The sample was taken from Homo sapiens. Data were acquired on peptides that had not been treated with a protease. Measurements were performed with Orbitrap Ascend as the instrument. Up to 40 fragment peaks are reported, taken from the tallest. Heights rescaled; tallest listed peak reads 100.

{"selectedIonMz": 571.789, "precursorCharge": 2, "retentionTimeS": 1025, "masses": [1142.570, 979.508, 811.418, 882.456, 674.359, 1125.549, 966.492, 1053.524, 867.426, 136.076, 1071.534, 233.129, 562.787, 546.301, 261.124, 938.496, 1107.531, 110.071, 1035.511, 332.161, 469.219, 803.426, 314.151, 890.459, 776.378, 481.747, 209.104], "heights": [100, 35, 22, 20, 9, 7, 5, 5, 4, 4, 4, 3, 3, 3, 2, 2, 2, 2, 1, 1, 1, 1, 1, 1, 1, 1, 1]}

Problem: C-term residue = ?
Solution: It is alanine (A).

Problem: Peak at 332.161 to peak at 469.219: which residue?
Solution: The separation is 137.058, consistent with histidine (H) at residue mass 137.059.

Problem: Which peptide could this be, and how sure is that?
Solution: YPAHQNRVSA, firm, 99%

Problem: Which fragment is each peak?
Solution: {"546.301": "y5", "674.359": "y6", "811.418": "y7", "882.456": "y8", "979.508": "y9", "261.124": "b2", "332.161": "b3", "469.219": "b4", "867.426": "b7", "966.492": "b8", "1053.524": "b9", "481.747": "y9-NH3++", "314.151": "b3-H2O", "1035.511": "b9-H2O", "233.129": "a2", "938.496": "a8", "562.787": "precursor-H2O++", "1142.570": "precursor", "209.104": "int. AH", "110.071": "imm H", "136.076": "imm Y"}

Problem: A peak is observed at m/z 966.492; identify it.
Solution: mz=966.492; ion=b8; description=the first 8 residues (YPAHQNRV), charge 1+

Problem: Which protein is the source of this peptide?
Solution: WD repeat and FYVE domain-containing protein 1 (WDFY1, Q8IWB7), residues 110 to 119.

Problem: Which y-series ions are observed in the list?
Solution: y5, y6, y7, y8 and y9.

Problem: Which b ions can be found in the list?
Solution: b2, b3, b4, b7, b8 and b9.